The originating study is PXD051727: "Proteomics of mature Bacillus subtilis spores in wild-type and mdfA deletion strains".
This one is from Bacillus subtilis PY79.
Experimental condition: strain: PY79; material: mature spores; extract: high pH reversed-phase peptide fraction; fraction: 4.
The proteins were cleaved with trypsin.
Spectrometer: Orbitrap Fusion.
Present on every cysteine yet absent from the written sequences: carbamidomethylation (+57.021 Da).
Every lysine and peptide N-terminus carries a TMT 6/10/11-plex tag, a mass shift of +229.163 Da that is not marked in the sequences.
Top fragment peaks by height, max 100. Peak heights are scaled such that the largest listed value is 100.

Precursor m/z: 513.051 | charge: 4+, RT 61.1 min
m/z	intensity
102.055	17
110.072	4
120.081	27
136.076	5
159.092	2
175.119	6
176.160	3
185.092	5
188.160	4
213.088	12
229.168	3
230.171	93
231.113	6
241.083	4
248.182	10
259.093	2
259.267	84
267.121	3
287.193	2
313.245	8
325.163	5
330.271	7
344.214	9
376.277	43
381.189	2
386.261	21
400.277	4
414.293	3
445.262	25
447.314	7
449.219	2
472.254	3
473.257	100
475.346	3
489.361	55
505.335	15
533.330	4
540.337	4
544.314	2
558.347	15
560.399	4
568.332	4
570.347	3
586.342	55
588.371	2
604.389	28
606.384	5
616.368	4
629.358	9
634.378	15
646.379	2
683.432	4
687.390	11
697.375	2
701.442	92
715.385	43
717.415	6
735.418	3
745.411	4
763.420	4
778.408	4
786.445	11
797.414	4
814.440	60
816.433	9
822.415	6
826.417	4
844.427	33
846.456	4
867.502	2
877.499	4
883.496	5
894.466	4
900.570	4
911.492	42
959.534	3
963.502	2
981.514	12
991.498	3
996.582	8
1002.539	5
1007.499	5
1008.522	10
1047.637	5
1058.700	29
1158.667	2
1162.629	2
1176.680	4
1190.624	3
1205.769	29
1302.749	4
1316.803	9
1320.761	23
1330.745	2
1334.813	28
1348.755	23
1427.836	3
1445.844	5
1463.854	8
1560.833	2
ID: GGELEEFKPDIK (prob. 0.99)
Modified residues: only the fixed ones
Chemical formula: C85[13C]12H156N17[15N]3O27
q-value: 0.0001
Protein match: NADH dehydrogenase-like protein YumB (yumB, O05267)
Organism: Bacillus subtilis
Measured neutral mass: 2048.175 Da
Residues whose order the peaks leave open: none
Annotated peaks:
- 102.055: E immonium
- 120.081: F immonium
- 185.092: internal PD-CO
- 213.088: internal PD
- 230.171: cleaved tag
- 241.083: internal EE-H2O
- 259.093: internal EE
- 287.193: b1
- 344.214: b2
- 376.277: y1
- 445.262: a3
- 473.257: b3
- 489.361: y2
- 505.335: internal FK
- 558.347: a4
- 568.332: b4-H2O
- 570.347: internal KPD
- 586.342: b4
- 604.389: y3
- 616.368: internal EFK-H2O
- 634.378: internal EFK
- 683.432: y4-H2O
- 687.390: a5
- 697.375: b5-H2O
- 701.442: y4
- 715.385: b5
- 717.415: internal FKPD
- 763.420: internal EEFK
- 816.433: a6
- 826.417: b6-H2O
- 844.427: b6
- 963.502: a7
- 991.498: b7
- 1058.700: y5
- 1205.769: y6
- 1316.803: y7-H2O
- 1320.761: a8
- 1330.745: b8-H2O
- 1334.813: y7
- 1348.755: b8
- 1445.844: y8-H2O
- 1463.854: y8
- 1560.833: b10